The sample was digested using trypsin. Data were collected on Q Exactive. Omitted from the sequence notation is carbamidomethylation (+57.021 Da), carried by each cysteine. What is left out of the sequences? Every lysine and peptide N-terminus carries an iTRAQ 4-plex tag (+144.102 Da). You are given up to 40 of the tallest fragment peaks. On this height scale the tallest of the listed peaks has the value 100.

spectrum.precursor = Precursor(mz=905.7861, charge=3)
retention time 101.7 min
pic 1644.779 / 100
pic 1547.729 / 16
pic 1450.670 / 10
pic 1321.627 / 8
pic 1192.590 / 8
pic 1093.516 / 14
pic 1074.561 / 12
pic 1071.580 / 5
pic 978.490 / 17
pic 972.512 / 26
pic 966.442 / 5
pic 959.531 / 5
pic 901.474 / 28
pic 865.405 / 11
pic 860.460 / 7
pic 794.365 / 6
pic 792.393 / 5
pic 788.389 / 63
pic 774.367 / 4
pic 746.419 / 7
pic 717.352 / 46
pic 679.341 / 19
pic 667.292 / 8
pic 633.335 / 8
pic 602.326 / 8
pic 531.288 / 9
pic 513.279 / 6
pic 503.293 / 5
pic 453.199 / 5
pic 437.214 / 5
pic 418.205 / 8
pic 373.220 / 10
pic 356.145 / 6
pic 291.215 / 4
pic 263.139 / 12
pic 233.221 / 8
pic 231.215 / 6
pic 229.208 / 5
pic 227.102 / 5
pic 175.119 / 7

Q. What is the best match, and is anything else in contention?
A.
- GESIADALAVPPEEVDIADIEFDR [very high, 99%]

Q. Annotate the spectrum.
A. {"175.119": "y(1) +R", "437.214": "y(3) +FD", "679.341": "y(5) +IE", "794.365": "y(6) +D", "865.405": "y(7) +A", "978.490": "y(8) +I", "1093.516": "y(9) +D", "1192.590": "y(10) +V", "1321.627": "y(11) +E", "1450.670": "y(12) +E", "1547.729": "y(13) +P", "774.367": "y(13)^2", "1644.779": "y(14) +P", "418.205": "b(3) +GES", "531.288": "b(4) +I", "602.326": "b(5) +A", "717.352": "b(6) +D", "788.389": "b(7) +A", "901.474": "b(8) +L", "972.512": "b(9) +A", "1071.580": "b(10) +V", "513.279": "b(4)-H2O", "503.293": "a(4)", "227.102": "internal-PE", "356.145": "internal-PEE", "453.199": "internal-PPEE", "667.292": "internal-PPEEVD"}